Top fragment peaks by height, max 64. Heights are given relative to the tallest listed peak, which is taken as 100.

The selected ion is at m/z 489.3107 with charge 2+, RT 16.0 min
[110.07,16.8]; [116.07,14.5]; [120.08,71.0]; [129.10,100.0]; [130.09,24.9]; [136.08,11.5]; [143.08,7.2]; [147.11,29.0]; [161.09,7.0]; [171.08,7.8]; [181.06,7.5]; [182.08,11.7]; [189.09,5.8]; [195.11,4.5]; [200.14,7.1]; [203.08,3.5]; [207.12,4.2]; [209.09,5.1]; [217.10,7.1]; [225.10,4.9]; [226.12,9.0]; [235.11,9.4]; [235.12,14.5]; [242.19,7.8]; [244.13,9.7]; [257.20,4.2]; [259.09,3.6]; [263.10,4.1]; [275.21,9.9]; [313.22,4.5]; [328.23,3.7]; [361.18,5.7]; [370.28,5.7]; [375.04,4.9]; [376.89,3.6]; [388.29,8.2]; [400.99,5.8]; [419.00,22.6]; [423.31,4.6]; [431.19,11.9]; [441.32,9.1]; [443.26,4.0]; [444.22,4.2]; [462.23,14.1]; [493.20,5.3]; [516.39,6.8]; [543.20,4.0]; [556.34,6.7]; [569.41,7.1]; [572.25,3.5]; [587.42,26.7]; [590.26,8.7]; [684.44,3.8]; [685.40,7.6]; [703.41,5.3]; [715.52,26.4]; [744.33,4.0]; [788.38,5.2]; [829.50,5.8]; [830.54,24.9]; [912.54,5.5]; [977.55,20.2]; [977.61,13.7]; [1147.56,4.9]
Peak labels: {"147.11": "y1 +K", "275.21": "y2 +K", "388.29": "y3 +L", "516.39": "y4 +K", "587.42": "y5 +A", "715.52": "y6 +K", "830.54": "y7 +D", "263.10": "b2 +FD", "462.23": "b4 +KA", "703.41": "b6 +KL", "129.10": "y1-H2O", "130.09": "y1-NH3", "257.20": "y2-H2O", "370.28": "y3-H2O", "444.22": "b4-H2O", "685.40": "b6-H2O", "235.11": "a2", "977.61": "parent", "313.22": "AKL internal", "328.23": "KAK internal", "441.32": "KAKL internal", "443.26": "DKAK internal", "120.08": "imm F"}
Proposed sequence: FDKAKLKK, probability 99%
Modified residues: none
Chemical formula: C46H80N12O11
Monoisotopic mass: 976.6070 Da
Mass error: -0.1 ppm
Explained intensity: 57%
Backbone bonds with an ion: 7 of 7
Protein's organism: Homo sapiens
Measured neutral mass: 976.607 Da

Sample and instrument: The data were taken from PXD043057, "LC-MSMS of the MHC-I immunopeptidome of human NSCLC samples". The sample analysed here came from Homo sapiens. Experimental condition: material: lung tumor tissue; clinical group: non-small cell lung carcinoma; extract: MHC class I immunoprecipitation (W6/32), eluted peptides. A protease was not used on the sample before the peptides were measured. Instrument: orbitrap.